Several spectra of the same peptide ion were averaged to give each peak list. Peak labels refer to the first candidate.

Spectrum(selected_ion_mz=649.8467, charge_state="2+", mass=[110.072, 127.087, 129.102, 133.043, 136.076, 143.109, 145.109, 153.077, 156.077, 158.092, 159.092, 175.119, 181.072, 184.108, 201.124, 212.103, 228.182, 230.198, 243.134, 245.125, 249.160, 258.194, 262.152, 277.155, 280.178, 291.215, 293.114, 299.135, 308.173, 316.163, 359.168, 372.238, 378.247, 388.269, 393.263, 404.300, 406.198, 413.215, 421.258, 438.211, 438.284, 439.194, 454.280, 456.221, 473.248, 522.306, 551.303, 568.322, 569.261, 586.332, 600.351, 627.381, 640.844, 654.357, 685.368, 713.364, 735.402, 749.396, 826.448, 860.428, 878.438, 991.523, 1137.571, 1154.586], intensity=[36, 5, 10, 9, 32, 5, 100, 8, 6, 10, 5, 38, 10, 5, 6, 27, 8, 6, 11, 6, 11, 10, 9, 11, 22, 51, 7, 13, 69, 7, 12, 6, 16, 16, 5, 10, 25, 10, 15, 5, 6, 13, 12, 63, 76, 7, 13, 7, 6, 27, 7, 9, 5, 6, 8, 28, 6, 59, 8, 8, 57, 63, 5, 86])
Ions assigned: 136.076 is immonium Y | 145.109 is intact tag | 158.092 is y(1)-NH3 | 175.119 is y(1) | 184.108 is internal-PN-CO | 212.103 is internal-PN | 243.134 is internal-IE | 245.125 is y(2)-NH3 | 249.160 is internal-YI-CO | 262.152 is y(2) | 277.155 is internal-YI | 280.178 is a(1) | 293.114 is internal-EY | 299.135 is internal-PNS | 308.173 is b(1) | 359.168 is y(3)-NH3 | 393.263 is a(2) | 406.198 is internal-IEY | 421.258 is b(2) | 456.221 is y(4)-NH3 | 473.248 is y(4) | 522.306 is a(3) | 568.322 is y(5)-H2O | 586.332 is y(5) | 640.844 is precursor-H2O^2 | 685.368 is a(4) | 713.364 is b(4) | 749.396 is y(6) | 826.448 is b(5) | 860.428 is y(7)-H2O | 878.438 is y(7) | 991.523 is y(8)
Top hit: (itraq4)-YIEYIPNSR (99%)
Modified residues: an iTRAQ 4-plex tag on the N-terminus
Elemental formula: C57[13C]3H91N14[15N]O17

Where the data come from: Source organism: Plasmodium falciparum. Method used for fragmentation: HCD.